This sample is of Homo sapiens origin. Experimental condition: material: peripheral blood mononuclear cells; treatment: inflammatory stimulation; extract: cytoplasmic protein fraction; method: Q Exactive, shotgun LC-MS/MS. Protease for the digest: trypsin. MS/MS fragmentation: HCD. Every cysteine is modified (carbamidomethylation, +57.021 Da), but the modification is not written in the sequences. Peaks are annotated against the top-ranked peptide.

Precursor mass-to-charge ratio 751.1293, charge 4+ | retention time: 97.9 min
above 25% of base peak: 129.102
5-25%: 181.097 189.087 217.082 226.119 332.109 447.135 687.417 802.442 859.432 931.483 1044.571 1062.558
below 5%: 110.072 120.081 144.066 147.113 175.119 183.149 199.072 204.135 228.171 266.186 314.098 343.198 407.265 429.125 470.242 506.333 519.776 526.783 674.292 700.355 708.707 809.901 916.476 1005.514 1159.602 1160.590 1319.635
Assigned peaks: y(1)+ at 147.113, y(2)+ at 204.135, y(6)+ at 687.417, y(7)+ at 802.442, y(8)+ at 931.483, y(9)+ at 1044.571, y(10)+ at 1159.602, y(11)+ at 1319.635, y(14)++ at 809.901, y(15)++ at 859.432, y(1)-H2O+ at 129.102
Best hit: (+43.01)-VKDTEDVPMILVGNKCDLEDERVVGK
ID confidence: strong, 90%
Chemical formula: C126H213N35O45S2
Precursor error: -0.5 ppm
Cleavages seen: 10 of 25
Observed mass: 3000.488 Da